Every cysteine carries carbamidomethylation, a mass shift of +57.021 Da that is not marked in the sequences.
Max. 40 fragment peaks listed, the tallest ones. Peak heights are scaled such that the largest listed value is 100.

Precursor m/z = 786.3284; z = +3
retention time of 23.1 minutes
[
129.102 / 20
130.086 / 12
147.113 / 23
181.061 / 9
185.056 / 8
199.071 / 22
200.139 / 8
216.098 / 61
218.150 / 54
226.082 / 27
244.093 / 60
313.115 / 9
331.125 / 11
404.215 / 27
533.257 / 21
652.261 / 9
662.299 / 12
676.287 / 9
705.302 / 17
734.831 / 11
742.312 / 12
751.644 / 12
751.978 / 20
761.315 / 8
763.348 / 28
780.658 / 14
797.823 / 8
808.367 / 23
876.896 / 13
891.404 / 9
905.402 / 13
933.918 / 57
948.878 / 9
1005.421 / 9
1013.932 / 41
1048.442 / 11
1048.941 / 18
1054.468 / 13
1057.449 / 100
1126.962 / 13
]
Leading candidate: NESCGGHFREEYQTEEGEAK
Posterior probability: 99%
Elemental formula: C96H141N29O39S
Calculated monoisotopic mass: 2355.9662 Da
Mass error: -1.2 ppm
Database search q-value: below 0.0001
From protein: succinate dehydrogenase (sdhA, A0A0S3UKA6)
Protein's organism: Prevotella intermedia
Observed mass: 2355.963 Da
Labelled peaks:
[
129.102 / 20 "y1-H2O"
130.086 / 12 "y1-NH3"
147.113 / 23 "y1"
181.061 / 9 "unknown"
185.056 / 8 "unknown"
199.071 / 22 "unknown"
200.139 / 8 "y2-H2O"
216.098 / 61 "a2"
218.150 / 54 "y2"
226.082 / 27 "b2-H2O"
244.093 / 60 "b2"
313.115 / 9 "b3-H2O"
331.125 / 11 "b3"
404.215 / 27 "y4"
533.257 / 21 "y5"
652.261 / 9 "b11²⁺"
662.299 / 12 "y6"
676.287 / 9 "y17³⁺"
705.302 / 17 "y18³⁺"
734.831 / 11 "y12²⁺"
742.312 / 12 "unknown"
751.644 / 12 "unknown"
751.978 / 20 "unknown"
761.315 / 8 "unknown"
763.348 / 28 "y7"
780.658 / 14 "p-NH3³⁺"
797.823 / 8 "b13²⁺"
808.367 / 23 "y13²⁺"
876.896 / 13 "y14²⁺"
891.404 / 9 "y8"
905.402 / 13 "y15²⁺"
933.918 / 57 "y16²⁺"
948.878 / 9 "unknown"
1005.421 / 9 "y17-NH3²⁺"
1013.932 / 41 "y17²⁺"
1048.442 / 11 "y18-H2O²⁺"
1048.941 / 18 "y18-NH3²⁺"
1054.468 / 13 "y9"
1057.449 / 100 "y18²⁺"
1126.962 / 13 "unknown"
]

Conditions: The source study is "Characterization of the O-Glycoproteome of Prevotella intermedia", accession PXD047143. Organism of origin: Prevotella intermedia ATCC 25611 = DSM 20706. Experimental condition: strain: ATCC 25611. Digest: trypsin. Recorded on Orbitrap Fusion Lumos.